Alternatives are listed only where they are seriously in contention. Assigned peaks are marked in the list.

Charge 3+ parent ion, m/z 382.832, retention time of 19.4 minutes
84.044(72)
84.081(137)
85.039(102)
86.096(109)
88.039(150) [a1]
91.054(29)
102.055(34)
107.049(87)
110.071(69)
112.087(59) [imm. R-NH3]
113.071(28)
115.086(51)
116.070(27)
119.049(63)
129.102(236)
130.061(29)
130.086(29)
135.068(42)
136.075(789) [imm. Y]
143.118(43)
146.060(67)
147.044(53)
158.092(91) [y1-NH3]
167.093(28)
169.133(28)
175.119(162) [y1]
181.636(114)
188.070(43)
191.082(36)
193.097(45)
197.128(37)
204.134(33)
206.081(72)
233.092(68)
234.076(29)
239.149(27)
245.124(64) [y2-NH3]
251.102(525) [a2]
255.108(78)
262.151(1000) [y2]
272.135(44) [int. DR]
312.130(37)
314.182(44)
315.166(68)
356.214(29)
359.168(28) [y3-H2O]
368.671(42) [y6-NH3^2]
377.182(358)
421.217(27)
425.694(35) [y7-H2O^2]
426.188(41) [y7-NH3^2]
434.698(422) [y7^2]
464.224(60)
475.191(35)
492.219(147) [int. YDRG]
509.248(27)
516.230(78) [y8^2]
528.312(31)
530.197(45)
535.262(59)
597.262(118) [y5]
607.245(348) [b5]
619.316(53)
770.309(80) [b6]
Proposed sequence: DYDRGYDSR
Reliability: near certain, 99%
Mods: none
Elemental formula: C47H67N15O19
Theoretical neutral mass: 1145.4738 Da
Share of listed intensity explained: 60%
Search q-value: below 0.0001
Taxon: Mus musculus
Precursor neutral mass: 1145.474 Da
Order not shown by the fragments: D3-R4

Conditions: The origin of the sample is Mus musculus. Conditions of this sample: material: keratinocytes; genotype: Cre-inducible TurboID-MAP3K1 transgenic. Protein cleavage by trypsin. The spectra come from Orbitrap Eclipse, and fragmentation was by HCD.